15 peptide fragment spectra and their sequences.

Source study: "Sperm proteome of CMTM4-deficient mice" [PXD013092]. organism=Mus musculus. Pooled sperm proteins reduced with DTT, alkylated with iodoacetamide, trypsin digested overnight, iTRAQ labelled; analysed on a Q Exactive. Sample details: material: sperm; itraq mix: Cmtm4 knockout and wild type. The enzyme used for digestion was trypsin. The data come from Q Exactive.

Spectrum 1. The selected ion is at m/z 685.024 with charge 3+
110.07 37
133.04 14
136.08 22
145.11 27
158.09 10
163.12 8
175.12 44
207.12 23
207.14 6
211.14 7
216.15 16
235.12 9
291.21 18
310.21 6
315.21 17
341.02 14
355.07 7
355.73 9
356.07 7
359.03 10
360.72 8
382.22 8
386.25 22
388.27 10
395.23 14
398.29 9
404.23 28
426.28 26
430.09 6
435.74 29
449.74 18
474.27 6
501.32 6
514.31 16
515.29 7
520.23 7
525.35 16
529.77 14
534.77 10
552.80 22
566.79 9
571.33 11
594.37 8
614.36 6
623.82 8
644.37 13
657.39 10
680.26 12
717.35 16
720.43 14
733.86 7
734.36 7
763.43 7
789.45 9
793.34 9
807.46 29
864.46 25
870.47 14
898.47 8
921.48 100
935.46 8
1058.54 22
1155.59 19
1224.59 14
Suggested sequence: [iTRAQ4plex]-K[iTRAQ4plex]YGTC[Carbamidomethyl]PHGGYGLGLER, probability 0.99
Elemental formula: C85[13C]6H141N25[15N]2O25S | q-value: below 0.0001 | Measured neutral mass: 2052.050 Da | Residues whose order the peaks leave open: K1-C5, G13-E15
Fragment matches: 175.12 = y1 +R; 474.27 = y4 +GLE; 644.37 = y6 +GL; 864.46 = y8 +GY; 921.48 = y9 +G; 1058.54 = y10 +H; 529.77 = y10^2; 1155.59 = y11 +P; 898.47 = b5; 449.74 = b5^2; 566.79 = b7^2 +PH; 623.82 = b9^2 +GG; 733.86 = b11^2 +YG; 158.09 = y1-NH3; 720.43 = b4-H2O; 360.72 = b4-H2O^2; 870.47 = a5; 110.07 = imm. H; 133.04 = imm. C(cam); 136.08 = imm. Y; 145.11 = tag ion; 734.36 = b11^2 13C

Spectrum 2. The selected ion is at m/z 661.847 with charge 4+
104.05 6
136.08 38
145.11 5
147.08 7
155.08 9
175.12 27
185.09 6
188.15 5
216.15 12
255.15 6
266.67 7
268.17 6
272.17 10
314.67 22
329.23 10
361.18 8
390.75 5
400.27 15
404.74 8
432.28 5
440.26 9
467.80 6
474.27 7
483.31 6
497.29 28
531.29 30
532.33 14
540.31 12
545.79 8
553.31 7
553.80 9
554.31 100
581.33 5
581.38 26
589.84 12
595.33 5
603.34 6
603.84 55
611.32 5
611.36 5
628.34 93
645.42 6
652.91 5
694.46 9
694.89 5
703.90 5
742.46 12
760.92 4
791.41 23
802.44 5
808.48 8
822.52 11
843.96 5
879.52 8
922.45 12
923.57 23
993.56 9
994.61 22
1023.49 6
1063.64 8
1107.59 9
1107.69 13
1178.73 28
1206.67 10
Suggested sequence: [iTRAQ4plex]-K[iTRAQ4plex]DLYANNVLSGGTTMYPGIADR, probability 0.99
Elemental formula: C110[13C]6H186N30[15N]2O36S | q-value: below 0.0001 | Measured neutral mass: 2643.359 Da | Residues whose order the peaks leave open: K1-D2, L9-S10, A20-D21
Fragment matches: 175.12 = y1 +R; 361.18 = y3 +AD; 474.27 = y4 +I; 531.29 = y5 +G; 628.34 = y6 +P; 314.67 = y6^2; 791.41 = y7 +Y; 922.45 = y8 +M; 1023.49 = y9 +T; 532.33 = b2 +[iTRAQ4plex]-K[iTRAQ4plex]D; 266.67 = b2^2; 645.42 = b3 +L; 808.48 = b4 +Y; 404.74 = b4^2; 879.52 = b5 +A; 440.26 = b5^2; 993.56 = b6 +N; 497.29 = b6^2; 554.31 = b7^2 +N; 1206.67 = b8 +V; 603.84 = b8^2; 703.90 = b10^2 +LS; 760.92 = b12^2 +GG; 611.32 = y6-NH3; 545.79 = b7-NH3^2; 595.33 = b8-NH3^2; 694.89 = b10-H2O^2; 802.44 = b13-H2O^2; 155.08 = internal-PG; 268.17 = internal-PGI; 104.05 = imm. M; 136.08 = imm. Y; 145.11 = tag ion

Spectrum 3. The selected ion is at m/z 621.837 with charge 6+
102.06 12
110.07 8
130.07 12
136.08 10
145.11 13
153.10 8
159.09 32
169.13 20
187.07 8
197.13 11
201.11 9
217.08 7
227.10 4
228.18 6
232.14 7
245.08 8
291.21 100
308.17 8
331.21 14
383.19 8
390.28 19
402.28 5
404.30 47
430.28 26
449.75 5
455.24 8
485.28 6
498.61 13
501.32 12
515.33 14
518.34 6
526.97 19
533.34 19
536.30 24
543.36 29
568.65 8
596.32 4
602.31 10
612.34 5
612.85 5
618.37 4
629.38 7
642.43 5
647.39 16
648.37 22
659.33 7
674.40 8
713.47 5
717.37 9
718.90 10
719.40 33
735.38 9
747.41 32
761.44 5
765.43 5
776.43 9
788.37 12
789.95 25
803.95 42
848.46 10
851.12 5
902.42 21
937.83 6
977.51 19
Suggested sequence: [iTRAQ4plex]-SVVLMSHLGRPDGIPMPDK[iTRAQ4plex]YSLEPVADELK[iTRAQ4plex], probability 0.99
Elemental formula: C158[13C]9H273N40[15N]3O48S2 | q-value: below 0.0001 | Measured neutral mass: 3724.978 Da | Residues whose order the peaks leave open: L8-R10, P11-D12, M16-E23, P24-V25
Fragment matches: 291.21 = y1 +K[iTRAQ4plex]; 404.30 = y2 +L; 533.34 = y3 +E; 648.37 = y4 +D; 719.40 = y5 +A; 232.14 = b1 +[iTRAQ4plex]-S; 331.21 = b2 +V; 430.28 = b3 +V; 543.36 = b4 +L; 674.40 = b5 +M; 761.44 = b6 +S; 449.75 = b7^2 +H; 612.85 = b10^2 +LGR; 718.90 = b12^2 +PD; 747.41 = b13^2 +G; 498.61 = b13^3; 803.95 = b14^2 +I; 536.30 = b14^3; 568.65 = b15^3 +P; 937.83 = b23^3; 515.33 = y3-H2O; 402.28 = a3; 169.13 = internal-PV-CO; 187.07 = internal-AD; 197.13 = internal-PV; 217.08 = internal-DE-CO; 227.10 = internal-EP; 245.08 = internal-DE; 308.17 = internal-HLG; 383.19 = internal-PDGI; 485.28 = internal-PDK[iTRAQ4plex]; 735.38 = internal-PDK[iTRAQ4plex]YS; 848.46 = internal-PDK[iTRAQ4plex]YSL; 102.06 = imm. E; 110.07 = imm. H; 136.08 = imm. Y; 145.11 = tag ion

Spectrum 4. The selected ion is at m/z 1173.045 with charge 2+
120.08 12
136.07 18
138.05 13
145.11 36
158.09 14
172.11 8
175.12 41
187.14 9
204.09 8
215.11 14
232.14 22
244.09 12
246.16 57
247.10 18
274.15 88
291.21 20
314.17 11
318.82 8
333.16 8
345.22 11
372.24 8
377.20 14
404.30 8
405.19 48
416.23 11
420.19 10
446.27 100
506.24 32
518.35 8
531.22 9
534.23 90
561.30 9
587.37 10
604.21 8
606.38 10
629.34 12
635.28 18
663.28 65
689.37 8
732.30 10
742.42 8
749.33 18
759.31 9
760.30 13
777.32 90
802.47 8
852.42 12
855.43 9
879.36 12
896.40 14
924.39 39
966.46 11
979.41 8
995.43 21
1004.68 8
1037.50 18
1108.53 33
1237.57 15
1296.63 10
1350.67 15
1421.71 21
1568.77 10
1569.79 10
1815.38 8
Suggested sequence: [iTRAQ4plex]-EMEENFALEAANYQDTIGR, probability 0.99
Elemental formula: C97[13C]3H153N26[15N]O36S | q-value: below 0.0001 | Measured neutral mass: 2344.075 Da | Residues whose order the peaks leave open: L8-E9
Fragment matches: 175.12 = y1 +R; 232.14 = y2 +G; 345.22 = y3 +I; 446.27 = y4 +T; 561.30 = y5 +D; 689.37 = y6 +Q; 852.42 = y7 +Y; 966.46 = y8 +N; 1037.50 = y9 +A; 1108.53 = y10 +A; 1350.67 = y12 +LE; 1421.71 = y13 +A; 1568.77 = y14 +F; 274.15 = b1 +[iTRAQ4plex]-E; 405.19 = b2 +M; 534.23 = b3 +E; 663.28 = b4 +E; 777.32 = b5 +N; 924.39 = b6 +F; 995.43 = b7 +A; 158.09 = y1-NH3; 215.11 = y2-NH3; 759.31 = b5-H2O; 760.30 = b5-NH3; 246.16 = a1; 377.20 = a2; 506.24 = a3; 635.28 = a4; 749.33 = a5; 896.40 = a6; 244.09 = internal-EN; 314.17 = internal-ALE; 333.16 = internal-NFA; 420.19 = internal-AANY; 120.08 = imm. F; 136.07 = imm. Y; 145.11 = tag ion

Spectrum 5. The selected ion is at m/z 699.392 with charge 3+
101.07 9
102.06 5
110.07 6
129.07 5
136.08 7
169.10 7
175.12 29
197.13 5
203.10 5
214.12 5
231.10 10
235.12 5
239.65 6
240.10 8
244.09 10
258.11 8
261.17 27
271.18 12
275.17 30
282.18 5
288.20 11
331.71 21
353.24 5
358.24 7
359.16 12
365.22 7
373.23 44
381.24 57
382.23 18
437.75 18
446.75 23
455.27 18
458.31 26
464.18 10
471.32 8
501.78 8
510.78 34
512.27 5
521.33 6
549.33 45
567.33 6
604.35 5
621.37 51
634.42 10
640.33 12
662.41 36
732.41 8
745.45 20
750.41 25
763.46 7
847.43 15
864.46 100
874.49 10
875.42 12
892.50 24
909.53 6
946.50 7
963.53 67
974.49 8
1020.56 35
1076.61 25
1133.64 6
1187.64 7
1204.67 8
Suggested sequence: [iTRAQ4plex]-VHPALTEQLVNEYGILR, probability 0.99
Elemental formula: C92[13C]3H154N25[15N]O27 | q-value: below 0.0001 | Measured neutral mass: 2095.154 Da | Residues whose order the peaks leave open: V1-H2, G14-I15
Fragment matches: 175.12 = y1 +R; 288.20 = y2 +L; 458.31 = y4 +GI; 621.37 = y5 +Y; 750.41 = y6 +E; 864.46 = y7 +N; 963.53 = y8 +V; 1076.61 = y9 +L; 1204.67 = y10 +Q; 381.24 = b2 +[iTRAQ4plex]-VH; 239.65 = b3^2 +P; 549.33 = b4 +A; 275.17 = b4^2; 662.41 = b5 +L; 331.71 = b5^2; 763.46 = b6 +T; 382.23 = b6^2; 892.50 = b7 +E; 446.75 = b7^2; 1020.56 = b8 +Q; 510.78 = b8^2; 1133.64 = b9 +L; 567.33 = b9^2; 271.18 = y2-NH3; 604.35 = y5-NH3; 732.41 = y6-H2O; 847.43 = y7-NH3; 946.50 = y8-NH3; 1187.64 = y10-NH3; 745.45 = b6-H2O; 373.23 = b6-H2O^2; 874.49 = b7-H2O; 437.75 = b7-H2O^2; 501.78 = b8-H2O^2; 353.24 = a2; 521.33 = a4; 634.42 = a5; 169.10 = internal-PA; 203.10 = internal-TE-CO; 214.12 = internal-VN; 231.10 = internal-TE; 235.12 = internal-HP; 240.10 = internal-EQ-H2O; 244.09 = internal-NE; 258.11 = internal-EQ; 282.18 = internal-PAL; 359.16 = internal-TEQ; 464.18 = internal-NEYG; 512.27 = internal-PALTE; 640.33 = internal-PALTEQ; 101.07 = imm. Q; 102.06 = imm. E; 110.07 = imm. H; 136.08 = imm. Y

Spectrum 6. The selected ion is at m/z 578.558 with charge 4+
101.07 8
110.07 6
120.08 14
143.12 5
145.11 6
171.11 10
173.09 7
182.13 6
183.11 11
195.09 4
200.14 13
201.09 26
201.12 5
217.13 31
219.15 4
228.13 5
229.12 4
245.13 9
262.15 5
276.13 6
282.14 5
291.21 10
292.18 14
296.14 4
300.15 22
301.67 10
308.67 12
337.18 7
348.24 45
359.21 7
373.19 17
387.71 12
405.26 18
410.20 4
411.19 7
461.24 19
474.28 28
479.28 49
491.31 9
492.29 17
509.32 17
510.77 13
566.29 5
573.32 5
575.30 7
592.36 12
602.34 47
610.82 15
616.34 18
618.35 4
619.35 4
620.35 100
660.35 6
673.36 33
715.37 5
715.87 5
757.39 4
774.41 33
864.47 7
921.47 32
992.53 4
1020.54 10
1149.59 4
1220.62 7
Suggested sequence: [iTRAQ4plex]-FLSQPFQVAEVFTGHMGK[iTRAQ4plex], probability 0.99
Elemental formula: C102[13C]6H163N25[15N]2O27S | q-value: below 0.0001 | Measured neutral mass: 2310.203 Da | Residues whose order the peaks leave open: P5-F6
Fragment matches: 291.21 = y1 +K[iTRAQ4plex]; 348.24 = y2 +G; 479.28 = y3 +M; 616.34 = y4 +H; 308.67 = y4^2; 673.36 = y5 +G; 337.18 = y5^2; 774.41 = y6 +T; 387.71 = y6^2; 921.47 = y7 +F; 461.24 = y7^2; 1020.54 = y8 +V; 510.77 = y8^2; 1149.59 = y9 +E; 575.30 = y9^2; 1220.62 = y10 +A; 610.82 = y10^2; 660.35 = y11^2 +V; 292.18 = b1 +[iTRAQ4plex]-F; 405.26 = b2 +L; 492.29 = b3 +S; 620.35 = b4 +Q; 864.47 = b6 +PF; 992.53 = b7 +Q; 300.15 = y4-NH3^2; 566.29 = y9-H2O^2; 715.37 = y12-H2O^2; 715.87 = y12-NH3^2; 474.28 = b3-H2O; 602.34 = b4-H2O; 592.36 = a4; 143.12 = internal-VA-CO; 171.11 = internal-VA; 173.09 = internal-AE-CO; 183.11 = internal-LS-H2O; 195.09 = internal-GH; 200.14 = internal-QV-CO; 201.09 = internal-AE; 201.12 = internal-LS; 217.13 = internal-PF-CO; 228.13 = internal-QV; 229.12 = internal-EV; 245.13 = internal-PF; 276.13 = internal-FQ; 296.14 = internal-TGH; 373.19 = internal-QPF; 101.07 = imm. Q; 110.07 = imm. H; 120.08 = imm. F; 145.11 = tag ion

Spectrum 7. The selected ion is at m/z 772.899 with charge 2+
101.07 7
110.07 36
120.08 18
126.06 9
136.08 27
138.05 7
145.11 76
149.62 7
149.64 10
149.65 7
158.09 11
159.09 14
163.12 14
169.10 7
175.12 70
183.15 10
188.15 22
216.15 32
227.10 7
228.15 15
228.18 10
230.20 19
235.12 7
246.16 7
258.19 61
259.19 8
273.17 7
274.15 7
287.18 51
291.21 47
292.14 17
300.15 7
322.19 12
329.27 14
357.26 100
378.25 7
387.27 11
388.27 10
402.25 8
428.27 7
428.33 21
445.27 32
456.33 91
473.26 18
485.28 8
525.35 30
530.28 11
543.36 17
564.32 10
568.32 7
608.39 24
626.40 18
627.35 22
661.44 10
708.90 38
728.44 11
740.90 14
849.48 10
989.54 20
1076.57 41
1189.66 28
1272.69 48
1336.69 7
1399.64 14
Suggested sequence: [iTRAQ4plex]-M[Oxidation]ISGM[Oxidation]YLGEIVR, probability 0.90
Elemental formula: C64[13C]3H113N16[15N]O20S2 | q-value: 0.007 | Measured neutral mass: 1543.783 Da | Residues whose order the peaks leave open: I2-M5, Y6-E9, I10-V11
Fragment matches: 175.12 = y1 +R; 387.27 = y3 +IV; 849.48 = y7; 292.14 = b1 +[iTRAQ4plex]-M[Oxidation]; 158.09 = y1-NH3; 989.54 = y9-CH4SO; 1076.57 = y10-CH4SO; 1189.66 = y11-CH4SO; 740.90 = prec-CH4SO^2; 136.08 = imm. Y; 145.11 = tag ion

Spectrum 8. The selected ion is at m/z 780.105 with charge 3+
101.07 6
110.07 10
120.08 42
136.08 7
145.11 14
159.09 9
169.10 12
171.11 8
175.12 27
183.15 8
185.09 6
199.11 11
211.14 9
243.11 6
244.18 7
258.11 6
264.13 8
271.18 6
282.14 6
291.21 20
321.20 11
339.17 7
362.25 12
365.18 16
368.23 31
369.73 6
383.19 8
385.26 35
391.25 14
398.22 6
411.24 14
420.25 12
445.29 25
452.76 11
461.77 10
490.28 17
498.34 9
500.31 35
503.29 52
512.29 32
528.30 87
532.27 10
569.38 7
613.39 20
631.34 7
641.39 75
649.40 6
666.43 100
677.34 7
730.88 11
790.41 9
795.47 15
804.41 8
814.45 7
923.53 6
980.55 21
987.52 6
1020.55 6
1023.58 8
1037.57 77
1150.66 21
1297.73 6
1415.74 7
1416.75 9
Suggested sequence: [iTRAQ4plex]-VFHLPTTTFIGGQEPALPLR, probability 0.99
Elemental formula: C107[13C]3H172N27[15N]O28 | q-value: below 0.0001 | Measured neutral mass: 2337.293 Da | Residues whose order the peaks leave open: P18-L19
Fragment matches: 175.12 = y1 +R; 385.26 = y3 +PL; 498.34 = y4 +L; 569.38 = y5 +A; 666.43 = y6 +P; 795.47 = y7 +E; 923.53 = y8 +Q; 980.55 = y9 +G; 1037.57 = y10 +G; 1150.66 = y11 +I; 1297.73 = y12 +F; 244.18 = b1 +[iTRAQ4plex]-V; 391.25 = b2 +F; 528.30 = b3 +H; 641.39 = b4 +L; 321.20 = b4^2; 369.73 = b5^2 +P; 420.25 = b6^2 +T; 271.18 = y2-NH3; 368.23 = y3-NH3; 649.40 = y6-NH3; 1020.55 = y10-NH3; 411.24 = b6-H2O^2; 461.77 = b7-H2O^2; 1023.58 = b8-H2O; 512.29 = b8-H2O^2; 500.31 = a3; 613.39 = a4; 169.10 = internal-PA; 171.11 = internal-IG; 183.15 = internal-LP-CO; 199.11 = internal-PT; 211.14 = internal-LP; 243.11 = internal-GGQ; 258.11 = internal-QE; 398.22 = internal-FHL; 101.07 = imm. Q; 110.07 = imm. H; 120.08 = imm. F; 145.11 = tag ion

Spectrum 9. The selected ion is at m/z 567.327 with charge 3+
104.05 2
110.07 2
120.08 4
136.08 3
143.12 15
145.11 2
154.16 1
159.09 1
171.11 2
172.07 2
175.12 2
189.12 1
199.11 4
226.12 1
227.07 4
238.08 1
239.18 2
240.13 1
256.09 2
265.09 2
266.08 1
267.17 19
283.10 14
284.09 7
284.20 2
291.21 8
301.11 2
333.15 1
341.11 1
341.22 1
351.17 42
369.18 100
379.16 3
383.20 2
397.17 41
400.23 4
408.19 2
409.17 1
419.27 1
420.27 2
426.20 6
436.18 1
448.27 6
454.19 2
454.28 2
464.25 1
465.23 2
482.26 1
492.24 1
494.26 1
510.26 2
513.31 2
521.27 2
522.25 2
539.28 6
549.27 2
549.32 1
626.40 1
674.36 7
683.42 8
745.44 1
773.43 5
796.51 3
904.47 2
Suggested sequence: [iTRAQ4plex]-VGFPEVMLGILPGAR, probability 0.90
Elemental formula: C76[13C]3H130N19[15N]O19S | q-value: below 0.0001 | Measured neutral mass: 1698.959 Da | Residues whose order the peaks leave open: V1-F3, P4-E5, P12-A14
Fragment matches: 175.12 = y1 +R; 400.23 = y4 +PGA; 513.31 = y5 +L; 626.40 = y6 +I; 683.42 = y7 +G; 796.51 = y8 +L; 448.27 = b3 +[iTRAQ4plex]-VGF; 674.36 = b5 +PE; 773.43 = b6 +V; 904.47 = b7 +M; 383.20 = y4-NH3; 420.27 = a3; 745.44 = a6; 104.05 = imm. M; 120.08 = imm. F; 145.11 = tag ion

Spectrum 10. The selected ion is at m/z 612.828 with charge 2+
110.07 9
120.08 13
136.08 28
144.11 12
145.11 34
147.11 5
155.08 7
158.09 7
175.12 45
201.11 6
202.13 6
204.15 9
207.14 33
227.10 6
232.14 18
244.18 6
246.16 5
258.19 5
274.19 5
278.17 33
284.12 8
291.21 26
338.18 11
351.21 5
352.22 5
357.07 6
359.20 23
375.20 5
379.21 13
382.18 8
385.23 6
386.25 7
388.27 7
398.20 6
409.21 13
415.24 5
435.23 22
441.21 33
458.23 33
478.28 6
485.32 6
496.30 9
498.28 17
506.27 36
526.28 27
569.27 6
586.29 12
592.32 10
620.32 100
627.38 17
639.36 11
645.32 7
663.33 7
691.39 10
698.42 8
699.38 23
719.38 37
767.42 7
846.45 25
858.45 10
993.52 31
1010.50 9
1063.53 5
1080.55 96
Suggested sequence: [iTRAQ4plex]-SFFLQPGER, probability 0.99
Elemental formula: C54[13C]3H85N14[15N]O15 | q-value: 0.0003 | Measured neutral mass: 1223.641 Da | Residues whose order the peaks leave open: P6-E8
Fragment matches: 175.12 = y1 +R; 458.23 = y4 +PGE; 586.29 = y5 +Q; 699.38 = y6 +L; 846.45 = y7 +F; 993.52 = y8 +F; 232.14 = b1 +[iTRAQ4plex]-S; 379.21 = b2 +F; 526.28 = b3 +F; 639.36 = b4 +L; 767.42 = b5 +Q; 158.09 = y1-NH3; 441.21 = y4-NH3; 569.27 = y5-NH3; 204.15 = a1; 351.21 = a2; 498.28 = a3; 284.12 = internal-PGE; 120.08 = imm. F; 145.11 = tag ion

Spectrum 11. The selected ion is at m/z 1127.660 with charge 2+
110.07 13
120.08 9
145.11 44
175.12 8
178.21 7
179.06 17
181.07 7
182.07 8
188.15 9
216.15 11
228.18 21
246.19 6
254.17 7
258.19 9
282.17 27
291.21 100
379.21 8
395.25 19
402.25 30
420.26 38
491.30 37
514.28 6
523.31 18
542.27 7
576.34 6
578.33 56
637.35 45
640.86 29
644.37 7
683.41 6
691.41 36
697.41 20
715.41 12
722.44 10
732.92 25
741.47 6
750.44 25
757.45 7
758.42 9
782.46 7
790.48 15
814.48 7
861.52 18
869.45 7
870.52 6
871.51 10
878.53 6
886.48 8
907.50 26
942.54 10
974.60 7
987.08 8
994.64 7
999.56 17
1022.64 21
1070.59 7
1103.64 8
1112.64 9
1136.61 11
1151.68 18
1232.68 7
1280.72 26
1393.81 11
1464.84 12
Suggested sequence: [iTRAQ4plex]-HLQNLK[iTRAQ4plex]EEIAVLSAEK[iTRAQ4plex], probability 0.99
Elemental formula: C92[13C]9H172N25[15N]3O29 | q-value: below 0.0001 | Measured neutral mass: 2253.305 Da | Residues whose order the peaks leave open: none
Fragment matches: 291.21 = y1 +K[iTRAQ4plex]; 420.26 = y2 +E; 491.30 = y3 +A; 578.33 = y4 +S; 691.41 = y5 +L; 790.48 = y6 +V; 861.52 = y7 +A; 974.60 = y8 +I; 1103.64 = y9 +E; 1232.68 = y10 +E; 987.08 = y15^2; 282.17 = b1 +[iTRAQ4plex]-H; 395.25 = b2 +L; 523.31 = b3 +Q; 637.35 = b4 +N; 750.44 = b5 +L; 1022.64 = b6 +K[iTRAQ4plex]; 1151.68 = b7 +E; 1280.72 = b8 +E; 640.86 = b8^2; 1393.81 = b9 +I; 697.41 = b9^2; 1464.84 = b10 +A; 732.92 = b10^2; 782.46 = b11^2 +V; 402.25 = y2-H2O; 254.17 = a1; 722.44 = a5; 994.64 = a6; 644.37 = internal-LK[iTRAQ4plex]EE; 110.07 = imm. H; 145.11 = tag ion

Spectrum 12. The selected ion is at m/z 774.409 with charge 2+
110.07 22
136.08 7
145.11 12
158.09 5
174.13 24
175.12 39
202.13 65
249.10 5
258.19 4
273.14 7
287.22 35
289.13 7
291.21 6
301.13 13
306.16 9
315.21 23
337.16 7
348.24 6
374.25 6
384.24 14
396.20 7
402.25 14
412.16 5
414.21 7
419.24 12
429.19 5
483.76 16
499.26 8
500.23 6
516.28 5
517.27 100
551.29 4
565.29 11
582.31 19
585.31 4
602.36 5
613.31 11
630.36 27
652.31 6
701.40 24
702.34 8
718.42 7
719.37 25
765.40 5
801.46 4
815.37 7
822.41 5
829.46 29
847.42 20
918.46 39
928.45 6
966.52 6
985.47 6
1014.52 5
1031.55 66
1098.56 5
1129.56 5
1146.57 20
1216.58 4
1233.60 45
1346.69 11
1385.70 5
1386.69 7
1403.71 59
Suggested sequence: [iTRAQ4plex]-GISDLAQHYLMR, probability 0.99
Elemental formula: C65[13C]3H110N19[15N]O19S | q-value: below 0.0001 | Measured neutral mass: 1546.803 Da | Residues whose order the peaks leave open: none
Fragment matches: 175.12 = y1 +R; 306.16 = y2 +M; 419.24 = y3 +L; 582.31 = y4 +Y; 719.37 = y5 +H; 847.42 = y6 +Q; 918.46 = y7 +A; 1031.55 = y8 +L; 516.28 = y8^2; 1146.57 = y9 +D; 1233.60 = y10 +S; 1346.69 = y11 +I; 202.13 = b1 +[iTRAQ4plex]-G; 315.21 = b2 +I; 402.25 = b3 +S; 517.27 = b4 +D; 630.36 = b5 +L; 701.40 = b6 +A; 829.46 = b7 +Q; 966.52 = b8 +H; 483.76 = b8^2; 565.29 = b9^2 +Y; 158.09 = y1-NH3; 289.13 = y2-NH3; 702.34 = y5-NH3; 1014.52 = y8-NH3; 1216.58 = y10-NH3; 384.24 = b3-H2O; 499.26 = b4-H2O; 174.13 = a1; 287.22 = a2; 374.25 = a3; 602.36 = a5; 801.46 = a7; 765.40 = prec-H2O^2; 273.14 = internal-HY-CO; 301.13 = internal-HY; 337.16 = internal-AQH; 414.21 = internal-HYL; 429.19 = internal-QHY; 500.23 = internal-AQHY; 110.07 = imm. H; 136.08 = imm. Y; 145.11 = tag ion

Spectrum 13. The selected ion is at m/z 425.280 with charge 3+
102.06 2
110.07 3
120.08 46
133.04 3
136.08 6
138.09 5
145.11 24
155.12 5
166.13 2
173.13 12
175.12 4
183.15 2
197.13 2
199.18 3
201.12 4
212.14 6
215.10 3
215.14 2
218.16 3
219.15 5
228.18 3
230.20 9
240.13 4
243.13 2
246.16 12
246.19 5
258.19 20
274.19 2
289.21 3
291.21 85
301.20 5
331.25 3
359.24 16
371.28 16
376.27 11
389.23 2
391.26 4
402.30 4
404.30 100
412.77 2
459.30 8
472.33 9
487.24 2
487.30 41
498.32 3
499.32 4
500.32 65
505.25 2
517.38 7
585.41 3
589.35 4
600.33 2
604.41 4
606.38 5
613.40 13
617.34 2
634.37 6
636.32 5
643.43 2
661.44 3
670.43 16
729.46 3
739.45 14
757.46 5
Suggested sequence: [iTRAQ4plex]-ILELGSILK[iTRAQ4plex], probability 0.90
Elemental formula: C54[13C]6H108N12[15N]2O15 | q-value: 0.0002 | Measured neutral mass: 1272.818 Da | Residues whose order the peaks leave open: none
Fragment matches: 291.21 = y1 +K[iTRAQ4plex]; 404.30 = y2 +L; 517.38 = y3 +I; 604.41 = y4 +S; 661.44 = y5 +G; 258.19 = b1 +[iTRAQ4plex]-I; 371.28 = b2 +L; 500.32 = b3 +E; 613.40 = b4 +L; 670.43 = b5 +G; 757.46 = b6 +S; 274.19 = y1-NH3; 643.43 = y5-H2O; 739.45 = b6-H2O; 230.20 = a1; 472.33 = a3; 585.41 = a4; 729.46 = a6; 173.13 = internal-SI-CO; 201.12 = internal-SI; 215.14 = internal-LE-CO; 243.13 = internal-LE; 102.06 = imm. E; 145.11 = tag ion

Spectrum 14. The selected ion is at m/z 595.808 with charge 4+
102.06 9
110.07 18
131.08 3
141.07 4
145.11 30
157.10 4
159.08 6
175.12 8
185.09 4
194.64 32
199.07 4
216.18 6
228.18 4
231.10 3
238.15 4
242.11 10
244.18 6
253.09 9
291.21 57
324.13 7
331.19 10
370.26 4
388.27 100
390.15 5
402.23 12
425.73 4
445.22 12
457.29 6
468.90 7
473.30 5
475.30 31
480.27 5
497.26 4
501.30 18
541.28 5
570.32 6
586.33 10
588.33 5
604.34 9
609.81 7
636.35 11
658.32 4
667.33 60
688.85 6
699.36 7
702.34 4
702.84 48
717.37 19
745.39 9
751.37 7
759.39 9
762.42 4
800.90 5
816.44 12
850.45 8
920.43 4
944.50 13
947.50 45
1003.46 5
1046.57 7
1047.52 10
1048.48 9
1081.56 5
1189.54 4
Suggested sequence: [iTRAQ4plex]-WAVSEVQHHDAITGTESPK[iTRAQ4plex], probability 0.99
Elemental formula: C99[13C]6H162N28[15N]2O33 | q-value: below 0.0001 | Measured neutral mass: 2379.203 Da | Residues whose order the peaks leave open: G14-T15
Fragment matches: 291.21 = y1 +K[iTRAQ4plex]; 388.27 = y2 +P; 194.64 = y2^2; 475.30 = y3 +S; 238.15 = y3^2; 604.34 = y4 +E; 762.42 = y6 +GT; 331.19 = b1 +[iTRAQ4plex]-W; 402.23 = b2 +A; 501.30 = b3 +V; 588.33 = b4 +S; 717.37 = b5 +E; 816.44 = b6 +V; 944.50 = b7 +Q; 1081.56 = b8 +H; 541.28 = b8^2; 609.81 = b9^2 +H; 667.33 = b10^2 +D; 445.22 = b10^3; 702.84 = b11^2 +A; 468.90 = b11^3; 759.39 = b12^2 +I; 370.26 = y2-H2O; 457.29 = y3-H2O; 586.33 = y4-H2O; 745.39 = y6-NH3; 570.32 = b4-H2O; 699.36 = b5-H2O; 658.32 = b10-H2O^2; 800.90 = b13-H2O^2; 473.30 = a3; 131.08 = internal-TG-CO; 141.07 = internal-TG-H2O; 157.10 = internal-SP-CO; 159.08 = internal-TG; 185.09 = internal-SP; 231.10 = internal-TE; 253.09 = internal-HD; 324.13 = internal-HDA; 390.15 = internal-HHD; 102.06 = imm. E; 110.07 = imm. H; 145.11 = tag ion

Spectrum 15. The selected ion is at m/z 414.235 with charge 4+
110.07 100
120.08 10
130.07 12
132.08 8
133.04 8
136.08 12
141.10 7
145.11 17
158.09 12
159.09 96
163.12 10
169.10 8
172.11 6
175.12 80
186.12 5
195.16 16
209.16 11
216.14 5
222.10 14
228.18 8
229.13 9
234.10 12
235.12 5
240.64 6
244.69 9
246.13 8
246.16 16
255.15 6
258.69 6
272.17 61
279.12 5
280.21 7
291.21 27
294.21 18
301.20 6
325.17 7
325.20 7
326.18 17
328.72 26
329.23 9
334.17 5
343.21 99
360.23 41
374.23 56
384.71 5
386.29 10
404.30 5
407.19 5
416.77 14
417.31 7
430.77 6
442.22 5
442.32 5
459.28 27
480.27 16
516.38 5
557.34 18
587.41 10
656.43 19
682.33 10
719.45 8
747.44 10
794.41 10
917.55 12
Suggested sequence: [iTRAQ4plex]-K[iTRAQ4plex]VAC[Carbamidomethyl]IGAWHPAR, probability 0.99
Elemental formula: C69[13C]6H120N22[15N]2O16S | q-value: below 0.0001 | Measured neutral mass: 1652.911 Da | Residues whose order the peaks leave open: A7-W8
Fragment matches: 175.12 = y1 +R; 246.16 = y2 +A; 343.21 = y3 +P; 172.11 = y3^2; 480.27 = y4 +H; 240.64 = y4^2; 794.41 = y7 +GAW; 417.31 = b1 +[iTRAQ4plex]-K[iTRAQ4plex]; 209.16 = b1^2; 516.38 = b2 +V; 258.69 = b2^2; 587.41 = b3 +A; 294.21 = b3^2; 747.44 = b4 +C[Carbamidomethyl]; 374.23 = b4^2; 430.77 = b5^2 +I; 917.55 = b6 +G; 459.28 = b6^2; 158.09 = y1-NH3; 229.13 = y2-NH3; 325.20 = y3-H2O; 326.18 = y3-NH3; 719.45 = a4; 141.10 = internal-PA-CO; 169.10 = internal-PA; 235.12 = internal-HP; 110.07 = imm. H; 133.04 = imm. C(cam); 159.09 = imm. W; 145.11 = tag ion